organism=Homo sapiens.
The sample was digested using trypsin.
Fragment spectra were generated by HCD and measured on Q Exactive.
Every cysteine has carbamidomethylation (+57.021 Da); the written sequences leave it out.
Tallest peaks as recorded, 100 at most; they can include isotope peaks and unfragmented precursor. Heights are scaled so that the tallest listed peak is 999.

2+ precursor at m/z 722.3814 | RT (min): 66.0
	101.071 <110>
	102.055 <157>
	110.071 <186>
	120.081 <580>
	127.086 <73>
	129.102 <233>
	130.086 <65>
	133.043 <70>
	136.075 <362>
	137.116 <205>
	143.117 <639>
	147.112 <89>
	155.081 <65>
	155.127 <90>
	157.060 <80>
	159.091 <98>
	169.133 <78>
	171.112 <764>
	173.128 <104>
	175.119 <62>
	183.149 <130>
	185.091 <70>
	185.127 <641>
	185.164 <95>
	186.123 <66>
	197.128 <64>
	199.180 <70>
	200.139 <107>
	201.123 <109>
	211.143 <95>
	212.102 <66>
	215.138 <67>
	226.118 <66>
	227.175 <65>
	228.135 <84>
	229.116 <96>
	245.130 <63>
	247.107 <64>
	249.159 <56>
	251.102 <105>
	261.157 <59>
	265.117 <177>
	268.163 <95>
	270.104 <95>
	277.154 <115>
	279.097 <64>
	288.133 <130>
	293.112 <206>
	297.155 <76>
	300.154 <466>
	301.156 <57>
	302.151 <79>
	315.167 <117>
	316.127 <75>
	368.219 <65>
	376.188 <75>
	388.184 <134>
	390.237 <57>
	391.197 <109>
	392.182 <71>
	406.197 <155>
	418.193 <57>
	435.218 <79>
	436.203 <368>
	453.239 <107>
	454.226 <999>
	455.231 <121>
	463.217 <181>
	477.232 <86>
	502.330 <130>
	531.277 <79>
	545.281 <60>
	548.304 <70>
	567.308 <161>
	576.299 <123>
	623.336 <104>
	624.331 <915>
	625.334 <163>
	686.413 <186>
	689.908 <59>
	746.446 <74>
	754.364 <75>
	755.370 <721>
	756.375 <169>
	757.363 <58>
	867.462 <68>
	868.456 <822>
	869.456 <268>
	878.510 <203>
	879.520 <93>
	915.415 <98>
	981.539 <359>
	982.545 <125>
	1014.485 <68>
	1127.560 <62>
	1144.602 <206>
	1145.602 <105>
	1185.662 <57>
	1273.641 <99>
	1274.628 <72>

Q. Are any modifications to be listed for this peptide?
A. Yes, this peptide carries a heavy SILAC label on R13.

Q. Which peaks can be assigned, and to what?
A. 102.06 E immonium, 127.09 int PG-CO, 136.08 Y immonium, 143.12 a2, 155.08 int PG, 171.11 b2, 183.15 int IP-CO, 185.13 y1, 199.18 int LL-CO, 201.12 int VE-CO, 211.14 int IP, 227.18 int LL, 229.12 int VE, 245.13 int LM, 249.16 int YL-CO, 265.12 int EY-CO, 268.16 int GIP, 277.15 int YL, 293.11 int EY, 300.15 b3, 301.16 b3 iso1, 302.15 int LMG, 388.18 int EYL-H2O, 390.24 int YLL, 392.18 int VEY, 406.20 int EYL, 454.23 y4, 455.23 y4 iso1, 463.22 b4, 548.30 a5, 567.31 y5, 576.30 b5, 624.33 y6, 625.33 y6 iso1, 755.37 y7, 756.38 y7 iso1, 868.46 y8, 869.46 y8 iso1, 981.54 y9, 982.55 y9 iso1, 1144.60 b11, 1145.60 b11 iso1, 1273.64 y11

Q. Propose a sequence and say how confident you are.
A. AVEYLLMGIPGDR(+10) - almost certain

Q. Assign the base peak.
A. The m/z 454.226 peak is y4, meaning the last 4 residues (PGDR), charge 1+.

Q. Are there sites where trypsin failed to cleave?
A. None.